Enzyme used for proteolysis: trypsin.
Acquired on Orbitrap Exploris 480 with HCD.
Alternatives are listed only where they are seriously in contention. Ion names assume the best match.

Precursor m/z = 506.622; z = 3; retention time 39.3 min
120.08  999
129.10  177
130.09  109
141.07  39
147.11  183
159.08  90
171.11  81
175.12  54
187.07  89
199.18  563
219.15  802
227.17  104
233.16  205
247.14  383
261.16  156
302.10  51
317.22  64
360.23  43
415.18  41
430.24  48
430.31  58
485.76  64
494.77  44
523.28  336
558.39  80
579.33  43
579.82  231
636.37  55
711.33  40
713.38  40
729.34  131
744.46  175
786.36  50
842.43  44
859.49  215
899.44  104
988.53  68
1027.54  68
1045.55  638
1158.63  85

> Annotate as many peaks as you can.
147.11 -> y1 +K | 317.22 -> y3 +GI | 558.39 -> y5 +KI | 744.46 -> y7 +GE | 859.49 -> y8 +D | 988.53 -> y9 +E | 494.77 -> y9^2+ | 1045.55 -> y10 +G | 523.28 -> y10^2+ | 1158.63 -> y11 +I | 579.82 -> y11^2+ | 636.37 -> y12^2+ +L | 247.14 -> b2 +VF | 360.23 -> b3 +L | 129.10 -> y1-H2O | 130.09 -> y1-NH3 | 485.76 -> y9-H2O^2+ | 1027.54 -> y10-H2O | 219.15 -> a2 | 159.08 -> internal GE-CO | 171.11 -> internal IG | 187.07 -> internal GE | 199.18 -> internal LI-CO | 227.17 -> internal LI | 233.16 -> internal FL-CO | 261.16 -> internal FL | 302.10 -> internal GED | 415.18 -> internal IGED | 120.08 -> imm. F

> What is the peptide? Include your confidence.
VFLIGEDGEKIGIK (almost certain)